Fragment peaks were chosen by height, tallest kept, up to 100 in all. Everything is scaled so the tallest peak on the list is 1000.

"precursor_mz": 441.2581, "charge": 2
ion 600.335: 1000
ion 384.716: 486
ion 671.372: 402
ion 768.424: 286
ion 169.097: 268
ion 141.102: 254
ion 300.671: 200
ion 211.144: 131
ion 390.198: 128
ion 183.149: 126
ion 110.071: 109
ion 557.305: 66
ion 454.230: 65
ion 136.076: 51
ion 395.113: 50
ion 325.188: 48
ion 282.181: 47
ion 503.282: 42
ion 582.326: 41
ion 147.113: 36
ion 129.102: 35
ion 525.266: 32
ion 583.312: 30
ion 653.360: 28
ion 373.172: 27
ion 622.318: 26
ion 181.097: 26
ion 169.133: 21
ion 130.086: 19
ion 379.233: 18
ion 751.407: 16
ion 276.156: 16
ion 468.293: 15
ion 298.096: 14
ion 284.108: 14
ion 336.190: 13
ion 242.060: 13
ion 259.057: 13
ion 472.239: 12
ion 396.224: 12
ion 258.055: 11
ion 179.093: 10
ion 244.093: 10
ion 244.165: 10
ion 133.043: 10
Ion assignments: y1 147.11, y2 276.16, y3 390.20, y4 503.28, y5 600.34, y5(2+) 300.67, y6 671.37, y6(2+) 336.19, y7 768.42, y7(2+) 384.72, b2 211.14, b3 282.18, b4 379.23, y1-18 129.10, y1-17 130.09, y3-17 373.17, y5-18 582.33, y5-17 583.31, y6-18 653.36, a2 183.15, PA-28 internal 141.10, PA internal 169.10, NE internal 244.09, PIN internal 325.19, APIN internal 396.22, PINE internal 454.23, PAPINE internal 622.32
Candidate sequences:
1. LPAPINEK 0.99
Molecular formula: C40H68N10O12 | Calculated monoisotopic mass: 880.5018 Da | Error: -0.2 ppm | Explained intensity: 88% | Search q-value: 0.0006 | Protein's organism: Lepeophtheirus salmonis

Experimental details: organism=Lepeophtheirus salmonis. The sample: material: cement (egg string material); time: adult female; extract: SDS-PAGE gel band at 100 kDa. Cleavage enzyme: trypsin. Fragmentation was carried out by HCD, with Orbitrap Eclipse as the instrument.